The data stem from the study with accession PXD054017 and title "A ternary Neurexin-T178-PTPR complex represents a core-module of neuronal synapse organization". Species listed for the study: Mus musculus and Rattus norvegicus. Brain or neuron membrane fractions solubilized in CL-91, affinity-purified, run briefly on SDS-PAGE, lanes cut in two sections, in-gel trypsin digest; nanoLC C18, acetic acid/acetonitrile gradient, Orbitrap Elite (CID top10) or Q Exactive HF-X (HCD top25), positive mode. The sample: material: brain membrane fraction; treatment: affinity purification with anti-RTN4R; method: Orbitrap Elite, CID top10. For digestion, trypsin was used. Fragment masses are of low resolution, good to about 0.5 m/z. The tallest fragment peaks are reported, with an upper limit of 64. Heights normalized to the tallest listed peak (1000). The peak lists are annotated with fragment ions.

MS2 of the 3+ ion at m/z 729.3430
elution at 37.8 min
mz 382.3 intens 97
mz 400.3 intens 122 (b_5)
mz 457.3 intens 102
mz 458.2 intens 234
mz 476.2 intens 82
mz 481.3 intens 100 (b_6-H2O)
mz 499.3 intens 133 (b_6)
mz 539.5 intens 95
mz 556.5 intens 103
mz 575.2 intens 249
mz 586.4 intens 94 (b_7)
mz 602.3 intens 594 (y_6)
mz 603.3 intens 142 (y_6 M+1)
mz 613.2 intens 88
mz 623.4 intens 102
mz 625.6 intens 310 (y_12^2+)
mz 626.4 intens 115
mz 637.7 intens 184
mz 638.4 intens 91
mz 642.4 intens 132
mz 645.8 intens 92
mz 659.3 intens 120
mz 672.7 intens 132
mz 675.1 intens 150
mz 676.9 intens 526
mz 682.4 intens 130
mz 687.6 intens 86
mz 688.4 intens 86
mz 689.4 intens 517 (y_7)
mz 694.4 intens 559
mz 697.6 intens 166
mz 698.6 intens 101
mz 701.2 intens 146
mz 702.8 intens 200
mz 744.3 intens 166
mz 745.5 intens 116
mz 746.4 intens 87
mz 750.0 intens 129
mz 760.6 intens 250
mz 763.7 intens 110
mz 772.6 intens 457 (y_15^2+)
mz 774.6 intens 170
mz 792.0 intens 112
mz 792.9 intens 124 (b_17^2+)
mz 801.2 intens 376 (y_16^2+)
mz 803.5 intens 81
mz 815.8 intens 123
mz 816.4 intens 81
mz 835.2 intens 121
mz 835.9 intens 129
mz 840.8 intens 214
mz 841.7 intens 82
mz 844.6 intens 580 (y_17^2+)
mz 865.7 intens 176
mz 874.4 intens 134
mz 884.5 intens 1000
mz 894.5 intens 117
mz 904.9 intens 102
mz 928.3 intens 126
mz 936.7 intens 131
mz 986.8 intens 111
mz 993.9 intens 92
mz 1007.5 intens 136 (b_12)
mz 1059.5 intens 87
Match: AAASVVSGPPVASD[+57.0215]C[+57.0215]ASPGDSAR
Reliability: 0.70
Close rivals: something unlisted [0.30]